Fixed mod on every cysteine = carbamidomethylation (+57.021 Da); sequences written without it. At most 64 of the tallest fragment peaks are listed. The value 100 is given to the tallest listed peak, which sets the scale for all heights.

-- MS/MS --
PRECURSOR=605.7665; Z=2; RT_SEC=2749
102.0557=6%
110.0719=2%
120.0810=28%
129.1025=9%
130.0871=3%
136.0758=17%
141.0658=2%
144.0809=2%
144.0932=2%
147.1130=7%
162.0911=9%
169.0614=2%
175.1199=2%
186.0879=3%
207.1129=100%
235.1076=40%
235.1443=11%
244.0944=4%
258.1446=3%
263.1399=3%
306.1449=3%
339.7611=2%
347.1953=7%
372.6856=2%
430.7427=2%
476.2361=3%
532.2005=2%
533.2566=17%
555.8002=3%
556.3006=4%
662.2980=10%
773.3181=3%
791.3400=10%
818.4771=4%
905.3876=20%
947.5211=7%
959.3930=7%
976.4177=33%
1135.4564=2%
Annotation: y1 at 147.11, y3 at 347.20, y4 at 476.24, y5 at 533.26, y6 at 662.30, y7 at 791.34, y8 at 905.39, y9 at 976.42, b2 at 235.11, b3 at 306.14, y1-18 at 129.10, y1-17 at 130.09, y2-18 at 258.14, y9-17 at 959.39, b5-17 at 532.20, a2 at 207.11, int AN at 186.09, int NE at 244.09, immonium E at 102.06, immonium F at 120.08
Putative peptide: SFANEEGEAQ(deam)K
How sure: high
Elemental formula: C50H75N13O22; Error: +2.9 ppm; Share of listed intensity explained: 80%; Backbone bonds with an ion: 8 of 10; Organism: Homo sapiens; Observed mass: 1209.518 Da; Residues whose order the peaks leave open: S1-F2, A9-Q10

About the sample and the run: Biological source: Homo sapiens. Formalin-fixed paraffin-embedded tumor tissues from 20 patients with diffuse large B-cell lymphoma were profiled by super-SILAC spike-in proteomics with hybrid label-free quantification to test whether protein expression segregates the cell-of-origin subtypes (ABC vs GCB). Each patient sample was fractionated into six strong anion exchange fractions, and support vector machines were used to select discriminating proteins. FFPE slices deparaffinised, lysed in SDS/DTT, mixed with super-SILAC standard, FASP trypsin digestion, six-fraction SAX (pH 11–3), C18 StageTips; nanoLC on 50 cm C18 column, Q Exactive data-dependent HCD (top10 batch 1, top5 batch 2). Conditions of this sample: material: formalin-fixed paraffin-embedded tumor tissue; clinical group: diffuse large B-cell lymphoma; mixed: patient tumor and super-SILAC cell line standard; extract: tryptic peptides, strong anion exchange fractionation. The digest was prepared with trypsin. Spectra were acquired by HCD fragmentation.